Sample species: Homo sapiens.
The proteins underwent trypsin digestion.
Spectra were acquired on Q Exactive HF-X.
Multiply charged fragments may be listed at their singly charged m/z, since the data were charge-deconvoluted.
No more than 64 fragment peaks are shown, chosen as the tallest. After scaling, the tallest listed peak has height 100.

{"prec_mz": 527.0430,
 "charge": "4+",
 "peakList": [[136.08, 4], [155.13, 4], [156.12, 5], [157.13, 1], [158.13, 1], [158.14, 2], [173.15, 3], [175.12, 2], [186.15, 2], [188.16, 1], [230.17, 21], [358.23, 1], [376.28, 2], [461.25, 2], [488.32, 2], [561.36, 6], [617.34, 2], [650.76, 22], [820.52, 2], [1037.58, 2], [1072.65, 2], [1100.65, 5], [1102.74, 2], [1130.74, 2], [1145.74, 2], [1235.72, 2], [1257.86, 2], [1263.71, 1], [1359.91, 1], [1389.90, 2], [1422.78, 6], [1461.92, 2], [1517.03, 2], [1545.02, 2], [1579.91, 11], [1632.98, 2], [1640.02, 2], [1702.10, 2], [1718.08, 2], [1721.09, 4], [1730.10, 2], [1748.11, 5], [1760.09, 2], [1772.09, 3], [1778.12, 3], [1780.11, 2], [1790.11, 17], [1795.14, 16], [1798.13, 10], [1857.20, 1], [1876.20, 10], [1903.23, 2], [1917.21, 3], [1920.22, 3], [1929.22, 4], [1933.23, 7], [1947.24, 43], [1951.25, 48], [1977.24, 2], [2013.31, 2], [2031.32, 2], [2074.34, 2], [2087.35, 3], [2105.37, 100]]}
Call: [TMT6plex]-QQEQK[TMT6plex]YPQGVASQR (90%)
Mods: a TMT 6/10/11-plex tag on the N-terminus and a TMT 6/10/11-plex tag on K5 | Calculated monoisotopic mass: 2104.1431 Da | Precursor error: -0.1 ppm | Matched intensity: 10% | Cleavages seen: 6 of 13 | Taxon: Homo sapiens | Residues whose order the peaks leave open: Q2-K5, P7-Q8, G9-V10, A11-Q13
Matched peaks:
- whole tag, 230.17
- b5, 1100.65
- immonium Y, 136.08
- a5, 1072.65
- y1, 175.12
- y6, 617.34
- a6, 1235.72
- y4, 461.25
- b6, 1263.71
- b1, 358.23